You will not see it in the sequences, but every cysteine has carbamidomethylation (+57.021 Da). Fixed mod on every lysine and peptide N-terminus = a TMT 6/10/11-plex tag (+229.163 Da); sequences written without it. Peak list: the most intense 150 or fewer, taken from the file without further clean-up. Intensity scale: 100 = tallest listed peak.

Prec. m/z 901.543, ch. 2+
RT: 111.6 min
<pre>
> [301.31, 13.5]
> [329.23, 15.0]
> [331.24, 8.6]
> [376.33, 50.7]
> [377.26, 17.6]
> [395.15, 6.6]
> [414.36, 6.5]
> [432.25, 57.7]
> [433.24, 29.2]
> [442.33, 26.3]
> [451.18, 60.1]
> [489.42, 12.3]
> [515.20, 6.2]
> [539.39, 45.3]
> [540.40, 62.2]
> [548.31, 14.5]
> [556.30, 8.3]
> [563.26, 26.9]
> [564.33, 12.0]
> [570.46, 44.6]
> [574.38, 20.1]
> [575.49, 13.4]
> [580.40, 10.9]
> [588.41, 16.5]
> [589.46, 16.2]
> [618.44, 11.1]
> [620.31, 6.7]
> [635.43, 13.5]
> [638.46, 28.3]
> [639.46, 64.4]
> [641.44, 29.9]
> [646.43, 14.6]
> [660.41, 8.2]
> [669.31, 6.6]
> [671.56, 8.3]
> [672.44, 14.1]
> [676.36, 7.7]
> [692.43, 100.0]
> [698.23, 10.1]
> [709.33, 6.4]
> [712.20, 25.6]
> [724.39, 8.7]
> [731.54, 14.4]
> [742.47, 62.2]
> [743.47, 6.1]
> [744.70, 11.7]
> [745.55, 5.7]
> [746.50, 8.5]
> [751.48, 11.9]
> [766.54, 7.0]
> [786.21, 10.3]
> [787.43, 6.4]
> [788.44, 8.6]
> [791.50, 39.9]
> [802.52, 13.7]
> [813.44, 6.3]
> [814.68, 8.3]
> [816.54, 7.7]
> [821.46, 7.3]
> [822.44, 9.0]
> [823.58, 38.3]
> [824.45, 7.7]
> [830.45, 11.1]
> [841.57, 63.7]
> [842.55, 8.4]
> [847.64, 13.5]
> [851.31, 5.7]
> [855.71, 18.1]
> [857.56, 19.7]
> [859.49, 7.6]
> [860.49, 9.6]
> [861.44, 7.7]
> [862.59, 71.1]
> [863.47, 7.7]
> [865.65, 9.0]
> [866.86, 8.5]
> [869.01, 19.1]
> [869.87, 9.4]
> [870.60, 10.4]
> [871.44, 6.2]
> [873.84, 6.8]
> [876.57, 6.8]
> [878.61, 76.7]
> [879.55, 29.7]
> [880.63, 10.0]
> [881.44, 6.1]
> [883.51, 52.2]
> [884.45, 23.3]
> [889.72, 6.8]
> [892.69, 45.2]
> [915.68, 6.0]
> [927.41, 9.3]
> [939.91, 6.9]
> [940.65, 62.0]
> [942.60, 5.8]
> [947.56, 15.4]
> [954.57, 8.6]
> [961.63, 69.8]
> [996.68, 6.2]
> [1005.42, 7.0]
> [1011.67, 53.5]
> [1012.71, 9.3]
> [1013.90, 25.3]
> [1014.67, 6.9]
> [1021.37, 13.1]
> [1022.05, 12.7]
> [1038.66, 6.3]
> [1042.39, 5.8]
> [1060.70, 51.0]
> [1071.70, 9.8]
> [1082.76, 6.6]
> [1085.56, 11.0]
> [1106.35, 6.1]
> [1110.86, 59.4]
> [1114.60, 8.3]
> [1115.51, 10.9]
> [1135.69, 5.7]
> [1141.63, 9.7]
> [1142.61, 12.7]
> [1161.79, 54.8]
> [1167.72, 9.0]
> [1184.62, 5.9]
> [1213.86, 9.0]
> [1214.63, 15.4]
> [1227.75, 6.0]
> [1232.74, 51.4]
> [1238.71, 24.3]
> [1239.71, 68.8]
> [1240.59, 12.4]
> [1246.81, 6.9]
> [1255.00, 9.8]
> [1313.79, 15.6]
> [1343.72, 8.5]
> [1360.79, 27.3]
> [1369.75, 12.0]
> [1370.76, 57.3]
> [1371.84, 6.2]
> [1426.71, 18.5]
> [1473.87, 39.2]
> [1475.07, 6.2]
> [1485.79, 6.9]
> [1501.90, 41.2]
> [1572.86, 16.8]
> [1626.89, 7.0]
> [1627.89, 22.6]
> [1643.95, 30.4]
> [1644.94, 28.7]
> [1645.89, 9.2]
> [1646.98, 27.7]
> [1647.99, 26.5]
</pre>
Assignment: VLQATVVAVGSGS(+27.99)K
Confidence: highly likely, 85%
Modifications: formylation on S13
Formula: C74[13C]8H142N18[15N]2O24
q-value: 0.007
Fragment matches:
- y1, 376.33
- y3, 548.31
- y4, 635.43
- y5, 692.43
- y6, 791.50
- y7, 862.59
- y8, 961.63
- y9, 1060.70
- y10, 1161.79
- y11, 1232.74
- y12, 1360.79
- y13, 1473.87
- b1, 329.23
- b2, 442.33
- b3, 570.46
- b4, 641.44
- b5, 742.47
- b6, 841.57
- b7, 940.65
- b8, 1011.67
- b9, 1110.86
- b10, 1167.72
- b6-H2O, 823.58
- a1, 301.31
- a2, 414.36
- a9, 1082.76
- precursor-H2O++, 892.69
- y1 13C, 377.26
- b5 13C, 743.47
- b6-H2O 13C, 824.45
- b6 13C, 842.55
- y7 13C, 863.47
- b8 13C, 1012.71

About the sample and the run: The origin of the sample is Homo sapiens. Conditions of this sample: run type: fraction series; strain: Jurkat; material: cells; health: T-cell acute lymphoblastic leukemia cell line; time: 4 hours; tmt channels: vehicle (DMSO) x3, ALV1 1 µM, ALV2 1 µM; fraction: 23. Cleaved with trypsin. Peptides were fragmented with CID and the spectra were recorded on Orbitrap Fusion Lumos. Expect fragment mass errors of up to 0.5 m/z.